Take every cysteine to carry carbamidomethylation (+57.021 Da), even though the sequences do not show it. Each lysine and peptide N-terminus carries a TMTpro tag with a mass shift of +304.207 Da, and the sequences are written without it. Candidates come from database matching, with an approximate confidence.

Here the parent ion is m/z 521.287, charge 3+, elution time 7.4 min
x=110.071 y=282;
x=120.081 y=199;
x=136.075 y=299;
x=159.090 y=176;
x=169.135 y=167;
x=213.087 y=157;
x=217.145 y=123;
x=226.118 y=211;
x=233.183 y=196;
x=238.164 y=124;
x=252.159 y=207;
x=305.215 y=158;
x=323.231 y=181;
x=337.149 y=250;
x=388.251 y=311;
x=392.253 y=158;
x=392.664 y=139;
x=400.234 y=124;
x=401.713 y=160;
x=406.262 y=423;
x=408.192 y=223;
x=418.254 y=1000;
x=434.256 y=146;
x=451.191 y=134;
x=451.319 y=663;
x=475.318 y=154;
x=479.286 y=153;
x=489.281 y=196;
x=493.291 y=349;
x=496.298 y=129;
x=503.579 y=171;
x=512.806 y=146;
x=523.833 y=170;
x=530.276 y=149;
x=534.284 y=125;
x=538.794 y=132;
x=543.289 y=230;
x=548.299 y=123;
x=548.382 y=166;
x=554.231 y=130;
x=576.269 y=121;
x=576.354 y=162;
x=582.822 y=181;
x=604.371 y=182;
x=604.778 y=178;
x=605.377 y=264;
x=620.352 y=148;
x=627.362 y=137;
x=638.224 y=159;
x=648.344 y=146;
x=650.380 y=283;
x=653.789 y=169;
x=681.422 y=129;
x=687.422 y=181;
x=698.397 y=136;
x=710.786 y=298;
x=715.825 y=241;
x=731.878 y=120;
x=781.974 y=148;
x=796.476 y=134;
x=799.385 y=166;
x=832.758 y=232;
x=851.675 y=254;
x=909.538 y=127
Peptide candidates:
1. TPFLGDMAHIR (confidence 0.90)
Mods: only the fixed ones
Elemental formula: C64[13C]7H113N17[15N]2O18S
Calculated monoisotopic mass: 1560.8407 Da
Cleavages seen: 5 of 10
Protein match: 5'-nucleotidase domain-containing protein 2 (NT5DC2, Q9H857)
Measured neutral mass: 1560.839 Da
Order not fixed by the main ion series: G5-M7, A8-R11
Peak identities:
y4+	496.298
y7+	799.385
y9++	530.276
b1+	406.262
b3+	650.380
a2+	475.318
immonium H	110.071
immonium F	120.081
intact tag	305.215

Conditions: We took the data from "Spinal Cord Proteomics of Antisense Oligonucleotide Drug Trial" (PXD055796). The biological source of the sample is Homo sapiens. The sample: run type: fraction series; material: spinal cord tissue; extract: high-pH reversed-phase peptide fraction; fraction: 05. Cleaved with trypsin. Fragmentation was carried out by HCD, with Orbitrap Astral as the instrument.